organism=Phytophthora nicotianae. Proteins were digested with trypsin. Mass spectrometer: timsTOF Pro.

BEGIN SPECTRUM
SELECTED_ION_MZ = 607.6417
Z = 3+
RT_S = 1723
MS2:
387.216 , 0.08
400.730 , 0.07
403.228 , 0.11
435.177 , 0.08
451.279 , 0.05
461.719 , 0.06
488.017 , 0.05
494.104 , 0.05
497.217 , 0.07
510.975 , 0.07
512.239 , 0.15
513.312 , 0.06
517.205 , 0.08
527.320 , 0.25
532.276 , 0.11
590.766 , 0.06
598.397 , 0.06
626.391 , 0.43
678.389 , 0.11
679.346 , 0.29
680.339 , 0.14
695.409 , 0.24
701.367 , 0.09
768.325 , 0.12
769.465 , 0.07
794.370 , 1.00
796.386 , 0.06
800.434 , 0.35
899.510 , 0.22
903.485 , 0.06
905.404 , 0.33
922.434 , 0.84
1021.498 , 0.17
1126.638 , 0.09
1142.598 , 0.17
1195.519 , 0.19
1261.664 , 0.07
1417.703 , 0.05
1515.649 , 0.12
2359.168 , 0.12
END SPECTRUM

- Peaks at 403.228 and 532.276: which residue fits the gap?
  Spacing 129.048 -> glutamate (E), residue mass 129.043.

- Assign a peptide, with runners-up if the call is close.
  LKGEVVC[+71.0371]VQDFEDIR (prob. 0.90)

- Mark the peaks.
  403.228 (y3), 461.719 (y7²⁺), 527.320 (b5), 532.276 (y4), 598.397 (a6), 626.391 (b6), 679.346 (y5), 794.370 (y6), 800.434 (b7), 899.510 (b8), 905.404 (y7-NH3), 922.434 (y7), 1021.498 (y8), 1142.598 (b10)

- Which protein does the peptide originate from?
  G-protein alpha subunit 1 (AM587_10017707, A0A0W8AZ82), residues 96 to 110; the same sequence is also encoded elsewhere (other genes: 3).

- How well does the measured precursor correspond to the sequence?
  The theoretical value, m/z 607.6452, yields a relative error of -5.8 ppm.